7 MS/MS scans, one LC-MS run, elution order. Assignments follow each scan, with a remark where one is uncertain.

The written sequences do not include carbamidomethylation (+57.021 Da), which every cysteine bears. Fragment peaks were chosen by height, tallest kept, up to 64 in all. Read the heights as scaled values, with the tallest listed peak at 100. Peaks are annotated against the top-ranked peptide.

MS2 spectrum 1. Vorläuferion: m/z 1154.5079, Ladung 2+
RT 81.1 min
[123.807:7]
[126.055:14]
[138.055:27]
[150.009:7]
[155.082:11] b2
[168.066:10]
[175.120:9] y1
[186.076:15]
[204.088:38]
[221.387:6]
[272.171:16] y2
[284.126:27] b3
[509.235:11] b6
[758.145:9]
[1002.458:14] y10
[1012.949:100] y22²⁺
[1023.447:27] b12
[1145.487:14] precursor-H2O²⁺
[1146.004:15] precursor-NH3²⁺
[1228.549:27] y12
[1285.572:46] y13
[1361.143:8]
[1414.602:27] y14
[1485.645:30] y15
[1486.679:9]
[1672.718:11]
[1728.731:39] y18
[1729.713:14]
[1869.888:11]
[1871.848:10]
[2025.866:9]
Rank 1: PGEPGAAGGEAEGPEGSEGAEEAPR
How sure: 0.90
Competing matches: none in contention
Calculated monoisotopic mass: 2306.9887 Da
Precursor mass error: +5.4 ppm
Bond coverage: 11 of 24
Precursor neutral mass: 2307.001 Da

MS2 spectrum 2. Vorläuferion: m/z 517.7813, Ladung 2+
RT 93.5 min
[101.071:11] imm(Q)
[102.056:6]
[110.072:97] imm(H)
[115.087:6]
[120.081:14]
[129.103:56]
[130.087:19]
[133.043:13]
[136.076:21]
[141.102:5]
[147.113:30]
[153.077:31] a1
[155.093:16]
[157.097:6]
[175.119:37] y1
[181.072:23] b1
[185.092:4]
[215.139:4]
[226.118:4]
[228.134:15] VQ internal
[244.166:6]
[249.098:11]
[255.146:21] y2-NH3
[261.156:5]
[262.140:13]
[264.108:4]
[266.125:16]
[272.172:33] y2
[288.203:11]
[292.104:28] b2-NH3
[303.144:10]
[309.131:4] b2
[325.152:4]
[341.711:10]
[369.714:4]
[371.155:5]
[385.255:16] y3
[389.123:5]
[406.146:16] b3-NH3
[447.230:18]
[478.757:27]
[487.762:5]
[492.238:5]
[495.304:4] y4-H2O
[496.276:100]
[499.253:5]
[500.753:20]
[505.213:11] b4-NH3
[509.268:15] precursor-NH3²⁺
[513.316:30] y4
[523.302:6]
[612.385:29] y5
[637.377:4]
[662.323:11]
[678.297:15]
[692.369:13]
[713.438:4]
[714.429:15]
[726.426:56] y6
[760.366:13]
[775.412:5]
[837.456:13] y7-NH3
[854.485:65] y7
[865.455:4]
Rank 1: (+43.01)-HQNVQLPR
How sure: 0.99
Competing matches: none in contention
Calculated monoisotopic mass: 1033.5417 Da
Precursor mass error: +6.1 ppm
Bond coverage: 7 of 7
Precursor neutral mass: 1033.548 Da

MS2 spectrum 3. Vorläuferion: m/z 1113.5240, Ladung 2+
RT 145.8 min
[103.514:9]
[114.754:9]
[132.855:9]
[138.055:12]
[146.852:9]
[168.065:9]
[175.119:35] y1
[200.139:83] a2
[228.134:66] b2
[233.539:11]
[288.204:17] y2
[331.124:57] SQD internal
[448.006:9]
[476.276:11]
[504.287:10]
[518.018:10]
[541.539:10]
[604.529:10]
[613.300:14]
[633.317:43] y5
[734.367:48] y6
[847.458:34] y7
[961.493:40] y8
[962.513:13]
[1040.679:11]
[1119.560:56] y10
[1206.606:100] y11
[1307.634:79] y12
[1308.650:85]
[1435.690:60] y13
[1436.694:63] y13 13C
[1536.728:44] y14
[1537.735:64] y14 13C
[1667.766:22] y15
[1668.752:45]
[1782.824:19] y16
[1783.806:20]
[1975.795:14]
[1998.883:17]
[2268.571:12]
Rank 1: NISQDMTQTSGTNLTSEELR selected as M+1
How sure: 0.60
Competing matches: NISQDMTQ(+0.98)TSGTNLTSEELR (0.20); NISQ(+0.98)DMTQTSGTNLTSEELR (0.05)
Precursor neutral mass: 2225.033 Da (M+1 peak)

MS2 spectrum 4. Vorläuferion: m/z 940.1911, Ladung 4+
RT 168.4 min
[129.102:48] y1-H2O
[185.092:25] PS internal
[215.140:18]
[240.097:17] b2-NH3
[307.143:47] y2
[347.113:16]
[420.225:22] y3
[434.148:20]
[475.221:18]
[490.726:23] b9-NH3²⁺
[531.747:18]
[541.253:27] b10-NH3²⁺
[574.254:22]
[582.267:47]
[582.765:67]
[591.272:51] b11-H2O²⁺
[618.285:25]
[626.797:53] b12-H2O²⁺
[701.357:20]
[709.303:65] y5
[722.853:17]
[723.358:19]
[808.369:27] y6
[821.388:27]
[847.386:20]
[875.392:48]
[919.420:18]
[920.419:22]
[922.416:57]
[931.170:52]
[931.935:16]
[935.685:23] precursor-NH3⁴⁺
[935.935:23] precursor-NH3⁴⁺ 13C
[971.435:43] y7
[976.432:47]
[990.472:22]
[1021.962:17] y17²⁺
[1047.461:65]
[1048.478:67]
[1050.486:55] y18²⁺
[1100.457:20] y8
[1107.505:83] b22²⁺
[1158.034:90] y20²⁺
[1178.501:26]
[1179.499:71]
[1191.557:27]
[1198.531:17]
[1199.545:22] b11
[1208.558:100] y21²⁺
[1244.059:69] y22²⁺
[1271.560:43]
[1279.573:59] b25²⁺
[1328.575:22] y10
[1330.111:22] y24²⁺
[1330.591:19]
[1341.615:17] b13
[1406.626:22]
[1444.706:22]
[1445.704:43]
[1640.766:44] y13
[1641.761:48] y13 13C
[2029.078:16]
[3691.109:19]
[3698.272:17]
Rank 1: QQEKPEGAETTAATTNGSLSDPSKEVEYVCELCK selected as M+1
How sure: 0.90
Competing matches: none in contention
Calculated monoisotopic mass: 3755.7142 Da
Bond coverage: 17 of 33
Precursor neutral mass: 3756.735 Da (M+1 peak)

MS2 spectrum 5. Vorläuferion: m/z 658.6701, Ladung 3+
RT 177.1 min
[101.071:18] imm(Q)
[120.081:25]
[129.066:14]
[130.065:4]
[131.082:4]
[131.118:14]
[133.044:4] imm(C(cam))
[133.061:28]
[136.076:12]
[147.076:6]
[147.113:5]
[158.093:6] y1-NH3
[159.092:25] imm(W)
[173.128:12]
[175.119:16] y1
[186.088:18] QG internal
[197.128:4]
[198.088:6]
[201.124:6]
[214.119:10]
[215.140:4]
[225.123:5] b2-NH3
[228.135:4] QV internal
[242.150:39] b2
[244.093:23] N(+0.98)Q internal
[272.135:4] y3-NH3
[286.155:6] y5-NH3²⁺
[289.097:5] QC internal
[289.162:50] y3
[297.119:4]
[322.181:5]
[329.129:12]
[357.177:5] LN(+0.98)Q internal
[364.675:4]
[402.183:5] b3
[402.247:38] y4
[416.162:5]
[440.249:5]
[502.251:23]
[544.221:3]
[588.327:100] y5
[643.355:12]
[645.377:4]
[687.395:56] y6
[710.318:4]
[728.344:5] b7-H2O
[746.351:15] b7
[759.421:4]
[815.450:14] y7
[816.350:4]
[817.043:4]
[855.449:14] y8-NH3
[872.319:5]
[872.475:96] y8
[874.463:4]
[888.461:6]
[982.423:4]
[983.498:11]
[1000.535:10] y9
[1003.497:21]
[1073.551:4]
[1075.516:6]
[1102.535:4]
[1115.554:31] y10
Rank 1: IQCSVSALN(+0.98)QGQVWIGGR
How sure: 0.98
Competing matches: none in contention
Calculated monoisotopic mass: 1972.9789 Da
Precursor mass error: +4.8 ppm
Bond coverage: 12 of 17
Precursor neutral mass: 1972.988 Da

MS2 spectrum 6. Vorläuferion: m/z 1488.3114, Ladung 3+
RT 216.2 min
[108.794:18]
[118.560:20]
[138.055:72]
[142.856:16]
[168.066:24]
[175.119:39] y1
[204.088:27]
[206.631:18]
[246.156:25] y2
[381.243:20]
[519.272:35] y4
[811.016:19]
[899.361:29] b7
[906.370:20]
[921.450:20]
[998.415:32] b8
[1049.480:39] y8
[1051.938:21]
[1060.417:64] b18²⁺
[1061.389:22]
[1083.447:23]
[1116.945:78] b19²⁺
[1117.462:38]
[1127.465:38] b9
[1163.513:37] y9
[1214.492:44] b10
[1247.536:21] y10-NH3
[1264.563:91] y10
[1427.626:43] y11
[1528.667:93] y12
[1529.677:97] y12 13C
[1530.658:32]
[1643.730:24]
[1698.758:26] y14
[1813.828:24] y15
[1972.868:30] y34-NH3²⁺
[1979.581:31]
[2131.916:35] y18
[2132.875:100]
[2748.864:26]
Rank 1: MPICEHMVESPTCSQMSNLVCGTDGLTYTNECQLCLAR
How sure: 0.90
Competing matches: none in contention
Calculated monoisotopic mass: 4461.8959 Da
Precursor mass error: +3.7 ppm
Bond coverage: 17 of 37
Precursor neutral mass: 4461.912 Da

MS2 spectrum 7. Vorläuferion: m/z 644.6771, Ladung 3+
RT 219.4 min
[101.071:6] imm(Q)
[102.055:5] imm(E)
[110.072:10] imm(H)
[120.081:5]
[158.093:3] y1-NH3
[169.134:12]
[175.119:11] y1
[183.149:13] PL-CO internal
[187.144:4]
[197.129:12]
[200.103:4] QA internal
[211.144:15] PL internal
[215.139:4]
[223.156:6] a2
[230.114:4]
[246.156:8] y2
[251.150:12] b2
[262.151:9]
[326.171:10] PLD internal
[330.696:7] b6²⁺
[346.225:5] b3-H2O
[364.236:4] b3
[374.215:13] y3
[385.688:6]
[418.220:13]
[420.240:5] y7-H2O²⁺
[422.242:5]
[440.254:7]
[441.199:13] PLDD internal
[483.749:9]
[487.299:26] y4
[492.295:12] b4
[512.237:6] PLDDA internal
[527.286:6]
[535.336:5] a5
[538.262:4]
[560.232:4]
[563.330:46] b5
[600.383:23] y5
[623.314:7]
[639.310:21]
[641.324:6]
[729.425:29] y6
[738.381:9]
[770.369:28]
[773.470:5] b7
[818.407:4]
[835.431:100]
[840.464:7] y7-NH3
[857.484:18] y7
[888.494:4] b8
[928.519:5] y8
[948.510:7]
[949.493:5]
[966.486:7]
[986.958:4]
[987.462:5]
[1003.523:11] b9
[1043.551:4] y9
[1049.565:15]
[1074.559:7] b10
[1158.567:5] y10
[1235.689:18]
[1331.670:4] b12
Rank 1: HLLQAPLDDAQEILQAR selected as M+1
How sure: 0.90
Competing matches: none in contention
Calculated monoisotopic mass: 1930.0272 Da
Bond coverage: 15 of 16
Precursor neutral mass: 1931.009 Da (M+1 peak)

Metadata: The sample was sourced from Homo sapiens. The sample: fraction: 09. Cleavage enzyme: trypsin. These are HCD spectra.